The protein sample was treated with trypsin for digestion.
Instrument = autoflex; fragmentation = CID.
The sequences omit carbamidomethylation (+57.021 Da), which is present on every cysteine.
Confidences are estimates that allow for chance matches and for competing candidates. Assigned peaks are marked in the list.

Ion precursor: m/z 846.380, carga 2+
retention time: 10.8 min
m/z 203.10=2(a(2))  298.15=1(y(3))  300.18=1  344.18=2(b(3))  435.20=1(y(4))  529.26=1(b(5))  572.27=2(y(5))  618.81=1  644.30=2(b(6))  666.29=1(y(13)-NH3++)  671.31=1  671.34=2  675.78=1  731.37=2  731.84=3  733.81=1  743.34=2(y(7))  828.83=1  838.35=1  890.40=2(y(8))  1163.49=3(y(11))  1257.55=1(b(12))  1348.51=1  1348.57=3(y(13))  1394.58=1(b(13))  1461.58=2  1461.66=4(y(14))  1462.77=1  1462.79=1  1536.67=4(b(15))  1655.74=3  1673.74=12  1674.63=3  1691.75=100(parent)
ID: TEIGQDSAFGNHHAAH
Estimated probability: 99%
Mods: none
Formula: C71H102N24O25
Calculated mass: 1690.7448 Da
Explained intensity: 77%
Backbone bonds with an ion: 10 of 15
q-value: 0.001
Termini: one end was not made by the enzyme